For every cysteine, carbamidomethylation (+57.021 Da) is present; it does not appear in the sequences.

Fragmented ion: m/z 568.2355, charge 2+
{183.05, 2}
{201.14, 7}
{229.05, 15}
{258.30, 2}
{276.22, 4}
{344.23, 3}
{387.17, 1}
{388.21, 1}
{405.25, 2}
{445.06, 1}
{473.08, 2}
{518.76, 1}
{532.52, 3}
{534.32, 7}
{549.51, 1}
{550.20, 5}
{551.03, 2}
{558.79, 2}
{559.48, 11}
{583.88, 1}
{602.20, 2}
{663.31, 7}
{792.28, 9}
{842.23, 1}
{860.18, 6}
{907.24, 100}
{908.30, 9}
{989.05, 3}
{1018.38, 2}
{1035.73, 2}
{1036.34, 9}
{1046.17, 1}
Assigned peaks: {"276.22": "y2 +EK", "534.32": "y4 +EE", "663.31": "y5 +E", "792.28": "y6 +E", "907.24": "y7 +D", "1036.34": "y8 +E", "229.05": "b2 +VE", "344.23": "b3 +D", "473.08": "b4 +E", "602.20": "b5 +E", "860.18": "b7 +EE", "201.14": "a2", "559.48": "parent-H2O++", "908.30": "y7 13C"}
ID: VEDEEEEEK
Probability correct: 99%
Modifications: none | Precursor error: +0.0 ppm | Explained intensity: 85% | Bond coverage: 6 of 8 | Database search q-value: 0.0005

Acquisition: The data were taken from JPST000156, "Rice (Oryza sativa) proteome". Organism(s): Oryza sativa. Recorded for this sample: material: undifferentiated cultured cells; extract: tryptic digest; fraction: SCX fraction 1. The protease here was trypsin. The peptides were measured on LTQ Orbitrap. Expect fragment mass errors of up to 0.5 m/z.